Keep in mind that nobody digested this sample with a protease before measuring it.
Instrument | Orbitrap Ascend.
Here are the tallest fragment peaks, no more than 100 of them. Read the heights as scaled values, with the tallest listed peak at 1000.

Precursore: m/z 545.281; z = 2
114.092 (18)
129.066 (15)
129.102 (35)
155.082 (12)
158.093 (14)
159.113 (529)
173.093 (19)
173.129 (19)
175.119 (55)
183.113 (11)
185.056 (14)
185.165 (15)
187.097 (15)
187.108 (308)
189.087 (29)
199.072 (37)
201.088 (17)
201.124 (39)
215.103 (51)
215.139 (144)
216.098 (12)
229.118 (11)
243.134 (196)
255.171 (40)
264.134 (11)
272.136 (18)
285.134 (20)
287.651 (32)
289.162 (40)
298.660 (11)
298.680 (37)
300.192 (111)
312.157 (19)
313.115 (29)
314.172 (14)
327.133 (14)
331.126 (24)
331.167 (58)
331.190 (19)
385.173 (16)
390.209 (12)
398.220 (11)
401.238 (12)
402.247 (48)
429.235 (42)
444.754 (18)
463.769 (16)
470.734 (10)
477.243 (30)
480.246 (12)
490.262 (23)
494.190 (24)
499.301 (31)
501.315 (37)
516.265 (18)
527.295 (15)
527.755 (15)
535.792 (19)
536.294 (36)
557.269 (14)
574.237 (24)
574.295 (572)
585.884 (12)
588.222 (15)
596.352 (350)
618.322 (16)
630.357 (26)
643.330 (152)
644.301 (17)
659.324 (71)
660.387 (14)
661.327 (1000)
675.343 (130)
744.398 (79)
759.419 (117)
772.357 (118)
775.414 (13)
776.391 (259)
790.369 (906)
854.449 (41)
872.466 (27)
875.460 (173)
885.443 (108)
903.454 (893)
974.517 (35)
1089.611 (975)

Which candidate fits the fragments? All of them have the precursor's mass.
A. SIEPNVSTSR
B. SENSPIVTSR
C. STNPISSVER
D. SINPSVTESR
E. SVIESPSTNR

SVIESPSTNR, labeled E.

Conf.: 99%
Fragment annotation:
| m/z | ion |
|---|---|
| 158.093 | y(1)-NH3 |
| 159.113 | a(2) |
| 175.119 | y(1) |
| 187.108 | b(2) |
| 189.087 | internal ST |
| 215.139 | internal IE-CO |
| 216.098 | internal TN |
| 243.134 | internal IE |
| 272.136 | y(2)-NH3 |
| 287.651 | y(5) 2+ |
| 289.162 | y(2) |
| 300.192 | b(3) |
| 331.167 | y(6) 2+ |
| 390.209 | y(3) |
| 401.238 | a(4) |
| 429.235 | b(4) |
| 477.243 | y(4) |
| 516.265 | b(5) |
| 557.269 | y(5)-NH3 |
| 574.295 | y(5) |
| 644.301 | y(6)-NH3 |
| 661.327 | y(6) |
| 772.357 | y(7)-H2O |
| 790.369 | y(7) |
| 885.443 | y(8)-H2O |
| 903.454 | y(8) |